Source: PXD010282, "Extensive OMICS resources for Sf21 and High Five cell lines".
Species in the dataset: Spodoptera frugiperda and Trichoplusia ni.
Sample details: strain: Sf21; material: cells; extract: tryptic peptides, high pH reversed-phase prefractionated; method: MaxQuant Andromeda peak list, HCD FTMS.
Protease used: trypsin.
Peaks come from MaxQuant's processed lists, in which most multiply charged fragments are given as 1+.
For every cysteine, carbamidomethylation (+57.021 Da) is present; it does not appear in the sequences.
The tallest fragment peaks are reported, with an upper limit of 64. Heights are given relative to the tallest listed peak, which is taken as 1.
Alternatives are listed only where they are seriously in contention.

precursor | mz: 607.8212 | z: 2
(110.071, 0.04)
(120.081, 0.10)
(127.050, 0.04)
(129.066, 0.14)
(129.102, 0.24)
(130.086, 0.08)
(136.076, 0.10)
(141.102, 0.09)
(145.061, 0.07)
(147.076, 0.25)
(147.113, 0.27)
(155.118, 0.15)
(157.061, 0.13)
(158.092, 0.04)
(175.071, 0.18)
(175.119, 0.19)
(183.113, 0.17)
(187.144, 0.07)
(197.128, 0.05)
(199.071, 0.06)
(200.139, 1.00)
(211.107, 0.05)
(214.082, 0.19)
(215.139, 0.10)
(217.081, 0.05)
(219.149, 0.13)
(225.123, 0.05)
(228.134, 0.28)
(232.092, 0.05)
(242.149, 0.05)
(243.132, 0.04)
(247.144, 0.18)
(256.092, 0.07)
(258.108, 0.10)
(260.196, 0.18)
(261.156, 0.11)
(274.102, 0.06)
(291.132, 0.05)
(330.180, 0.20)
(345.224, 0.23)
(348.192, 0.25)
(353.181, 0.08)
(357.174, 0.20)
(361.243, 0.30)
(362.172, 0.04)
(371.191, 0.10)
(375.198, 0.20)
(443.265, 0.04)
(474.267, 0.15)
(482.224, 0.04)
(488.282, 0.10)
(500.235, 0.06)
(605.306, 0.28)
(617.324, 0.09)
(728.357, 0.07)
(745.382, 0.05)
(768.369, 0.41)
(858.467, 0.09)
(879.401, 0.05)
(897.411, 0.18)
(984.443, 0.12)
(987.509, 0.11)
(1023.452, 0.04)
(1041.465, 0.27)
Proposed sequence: NIELQEINNK
Assignment confidence: almost certain, 99%
PTMs: none
Elemental formula: C51H87N15O19
Calculated monoisotopic mass: 1213.6303 Da
Precursor mass error: -2.0 ppm
Matched intensity: 35%
Backbone bonds with an ion: 8 of 9
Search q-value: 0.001
Neutral mass: 1213.628 Da
Order not fixed by the main ion series: N1-I2
Peak identities:
(110.071, 0.04) <?>
(120.081, 0.10) <?>
(127.050, 0.04) <?>
(129.066, 0.14) <?>
(129.102, 0.24) <y1-H2O>
(130.086, 0.08) <y1-NH3>
(136.076, 0.10) <?>
(141.102, 0.09) <?>
(145.061, 0.07) <?>
(147.076, 0.25) <?>
(147.113, 0.27) <y1>
(155.118, 0.15) <?>
(157.061, 0.13) <?>
(158.092, 0.04) <?>
(175.071, 0.18) <?>
(175.119, 0.19) <?>
(183.113, 0.17) <?>
(187.144, 0.07) <?>
(197.128, 0.05) <?>
(199.071, 0.06) <?>
(200.139, 1.00) <a2>
(211.107, 0.05) <b2-NH3>
(214.082, 0.19) <?>
(215.139, 0.10) <?>
(217.081, 0.05) <?>
(219.149, 0.13) <?>
(225.123, 0.05) <?>
(228.134, 0.28) <b2>
(232.092, 0.05) <?>
(242.149, 0.05) <?>
(243.132, 0.04) <?>
(247.144, 0.18) <?>
(256.092, 0.07) <?>
(258.108, 0.10) <?>
(260.196, 0.18) <?>
(261.156, 0.11) <y2>
(274.102, 0.06) <?>
(291.132, 0.05) <?>
(330.180, 0.20) <?>
(345.224, 0.23) <?>
(348.192, 0.25) <?>
(353.181, 0.08) <ELQ-H2O internal>
(357.174, 0.20) <b3>
(361.243, 0.30) <?>
(362.172, 0.04) <?>
(371.191, 0.10) <ELQ internal>
(375.198, 0.20) <y3>
(443.265, 0.04) <?>
(474.267, 0.15) <?>
(482.224, 0.04) <?>
(488.282, 0.10) <y4>
(500.235, 0.06) <ELQE internal>
(605.306, 0.28) <?>
(617.324, 0.09) <y5>
(728.357, 0.07) <y6-NH3>
(745.382, 0.05) <y6>
(768.369, 0.41) <?>
(858.467, 0.09) <y7>
(879.401, 0.05) <?>
(897.411, 0.18) <?>
(984.443, 0.12) <?>
(987.509, 0.11) <y8>
(1023.452, 0.04) <?>
(1041.465, 0.27) <?>